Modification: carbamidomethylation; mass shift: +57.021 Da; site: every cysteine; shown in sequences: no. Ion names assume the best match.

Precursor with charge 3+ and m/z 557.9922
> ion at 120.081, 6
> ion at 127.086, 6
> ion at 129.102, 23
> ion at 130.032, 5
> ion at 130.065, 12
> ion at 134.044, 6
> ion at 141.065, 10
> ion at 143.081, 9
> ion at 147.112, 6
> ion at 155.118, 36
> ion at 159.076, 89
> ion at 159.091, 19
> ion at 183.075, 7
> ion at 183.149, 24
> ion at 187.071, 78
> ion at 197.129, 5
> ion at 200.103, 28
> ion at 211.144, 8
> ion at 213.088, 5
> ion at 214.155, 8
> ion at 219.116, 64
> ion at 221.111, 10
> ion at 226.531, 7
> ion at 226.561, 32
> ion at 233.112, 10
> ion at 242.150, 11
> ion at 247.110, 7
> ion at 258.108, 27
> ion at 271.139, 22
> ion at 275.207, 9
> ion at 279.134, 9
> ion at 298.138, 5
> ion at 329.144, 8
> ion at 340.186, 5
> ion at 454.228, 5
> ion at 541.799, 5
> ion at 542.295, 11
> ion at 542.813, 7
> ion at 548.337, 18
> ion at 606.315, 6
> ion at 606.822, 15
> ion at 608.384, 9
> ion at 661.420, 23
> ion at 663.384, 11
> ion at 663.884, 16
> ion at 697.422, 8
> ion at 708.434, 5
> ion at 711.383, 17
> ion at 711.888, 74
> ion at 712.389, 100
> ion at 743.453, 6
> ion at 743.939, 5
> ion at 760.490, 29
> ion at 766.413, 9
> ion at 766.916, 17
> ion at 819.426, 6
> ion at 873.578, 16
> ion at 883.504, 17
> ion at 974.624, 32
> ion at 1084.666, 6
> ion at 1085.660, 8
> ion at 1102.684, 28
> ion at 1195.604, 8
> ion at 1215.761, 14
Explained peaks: y1 (147.112); y2 (275.207); y5 (548.337); y6 (661.420); y7 (760.490); y8 (873.578); y9 (974.624); y10 (1102.684); y11 (1215.761); y11^2 (608.384); y14^2 (743.453); b2 (187.071); b3 (258.108); b4 (329.144); y1-H2O (129.102); y10-H2O (1084.666); y10-NH3 (1085.660); a2 (159.076); internal-AAQ (271.139)
Suggested sequence: DAAAQIQTLVLSSVKK, 99%
Theoretical neutral mass: 1670.9567 Da | Precursor error: -1.1 ppm | Explained intensity: 39% | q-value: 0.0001 | Observed mass: 1670.955 Da

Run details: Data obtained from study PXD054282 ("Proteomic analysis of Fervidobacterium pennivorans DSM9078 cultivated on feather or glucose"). The sample was taken from Fervidobacterium pennivorans DSM 9078. Recorded for this sample: strain: DSM 9078; genome: CP003260. Enzyme: trypsin. The data come from Orbitrap Exploris 480.